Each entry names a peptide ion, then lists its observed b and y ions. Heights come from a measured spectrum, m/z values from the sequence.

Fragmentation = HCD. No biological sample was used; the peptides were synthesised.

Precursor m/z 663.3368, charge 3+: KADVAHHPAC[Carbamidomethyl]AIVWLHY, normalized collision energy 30
182.0812	5	y1
315.1663	9	b3
319.1401	100	y2
380.1985	16	b7(2+)
414.2347	7	b4
428.7249	7	b8(2+)
432.2242	19	y3
464.2434	16	b9(2+)
485.2718	7	b5
544.2587	13	b10(2+)
579.7773	26	b11(2+)
615.3104	17	y10(2+)
618.3035	27	y4
622.3307	74	b6
636.3193	46	b12(2+)
683.8399	8	y11(2+)
685.8535	51	b13(2+)
717.3719	17	y5
759.3896	51	b7
778.8932	23	b14(2+)
787.8879	10	y13(2+)
835.4352	18	b15(2+)
894.9355	14	y15(2+)
930.4541	15	y16(2+)
1061.5237	13	y8
1132.5608	13	y9
1229.6135	27	y10
1370.6997	6	b13

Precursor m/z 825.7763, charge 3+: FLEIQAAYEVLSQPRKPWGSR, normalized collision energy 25
175.1190	5	y1
261.1598	39	b2
390.2024	50	b3
503.2864	13	b4
599.8256	7	y10(2+)
631.3450	9	b5
656.3677	6	y11(2+)
702.3821	6	b6
705.9019	8	y12(2+)
770.4232	16	y13(2+)
773.4192	6	b7
851.9548	25	y14(2+)
887.4734	47	y15(2+)
922.9919	62	y16(2+)
987.0212	83	y17(2+)
1043.5632	100	y18(2+)
1108.0846	66	y19(2+)

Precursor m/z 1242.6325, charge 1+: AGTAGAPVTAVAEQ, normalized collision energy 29
147.0764	5	y1
230.1135	1	b3
276.1190	6	y2
301.1506	6	b4
347.1561	10	y3
358.1721	10	b5
429.2092	36	b6
446.2245	9	y4
517.2617	7	y5
526.2620	9	b7
618.3093	18	y6
625.3304	37	b8
726.3781	31	b9
797.4152	52	b10
814.4305	100	y8
885.4677	7	y9
896.4836	48	b11
942.4891	5	y10
967.5208	20	b12
1013.5262	2	y11
1096.5634	12	b13

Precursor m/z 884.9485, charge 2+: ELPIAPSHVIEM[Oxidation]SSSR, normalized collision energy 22
175.1190	1	y1
340.1867	2	b3
453.2708	2	b4
524.3079	23	b5
583.2504	1	y5
623.2982	7	y11(2+)
658.8168	14	y12(2+)
763.8852	100	y14(2+)
820.4272	8	y15(2+)
825.3771	2	y7
944.5200	1	b9
1245.5892	34	y11
1316.6263	2	y12

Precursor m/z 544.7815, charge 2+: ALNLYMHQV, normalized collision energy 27
118.0863	4	y1
185.1284	49	b2
246.1448	6	y2
299.1714	60	b3
383.2037	39	y3
395.6995	2	y6(2+)
412.2554	14	b4
452.7209	5	y7(2+)
509.2629	3	y8(2+)
514.2442	42	y4
575.3188	2	b5
677.3076	88	y5
790.3916	42	y6
904.4346	100	y7

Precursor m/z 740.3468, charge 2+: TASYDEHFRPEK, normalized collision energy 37
147.1128	17	y1
173.0921	100	b2
260.1241	37	b3
276.1554	7	y2
373.2082	45	y3
407.2219	21	y6(2+)
471.7432	12	y7(2+)
538.2144	6	b5
610.7884	16	y9(2+)
654.3044	41	y10(2+)
676.3777	77	y5
689.8229	11	y11(2+)
804.3159	9	b7
813.4366	92	y6
942.4792	67	y7
951.3843	4	b8
1057.5061	72	y8
1107.4854	7	b9
1220.5695	30	y9
1307.6014	56	y10